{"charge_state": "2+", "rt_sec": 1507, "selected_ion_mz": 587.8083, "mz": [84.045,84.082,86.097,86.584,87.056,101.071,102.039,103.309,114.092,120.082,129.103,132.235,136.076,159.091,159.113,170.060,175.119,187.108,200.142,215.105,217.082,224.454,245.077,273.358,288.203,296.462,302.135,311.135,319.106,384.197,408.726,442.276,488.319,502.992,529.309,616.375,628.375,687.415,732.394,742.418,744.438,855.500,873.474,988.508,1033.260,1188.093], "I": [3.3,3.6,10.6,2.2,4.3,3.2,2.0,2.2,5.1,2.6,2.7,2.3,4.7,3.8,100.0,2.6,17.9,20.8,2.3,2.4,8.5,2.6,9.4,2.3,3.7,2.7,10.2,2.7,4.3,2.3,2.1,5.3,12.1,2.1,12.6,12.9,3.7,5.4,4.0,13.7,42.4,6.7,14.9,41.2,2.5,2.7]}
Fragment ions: 84.045 [Imm-E-H2O], 86.097 [Imm-L/I], 101.071 [Imm-Q], 159.113 [a2+], 175.119 [y1+], 187.108 [b2+], 215.105 [VD internal], 217.082 [DE-CO internal], 245.077 [DE internal], 288.203 [y2+], 302.135 [b3+], 488.319 [y4+], 616.375 [y5+], 687.415 [y6+], 744.438 [y7+], 873.474 [y8+], 988.508 [y9+]
Possible identities:
1) SVDEGAQSILR [99%]
Chemical formula: C48H83N15O19; Error: +2.6 ppm; Share of listed intensity explained: 74%; Backbone bonds with an ion: 8 of 10; Source protein: Uncharacterized protein (SMACR_03255, A0A8S9A0D6); Species: Sordaria macrospora

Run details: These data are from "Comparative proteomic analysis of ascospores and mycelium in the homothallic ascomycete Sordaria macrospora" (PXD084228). The biological source of the sample is Sordaria macrospora. Sample conditions: genotype: wild type; medium: SWG medium. The digestion used trypsin. The spectra come from Q Exactive HF, and fragmentation was by HCD.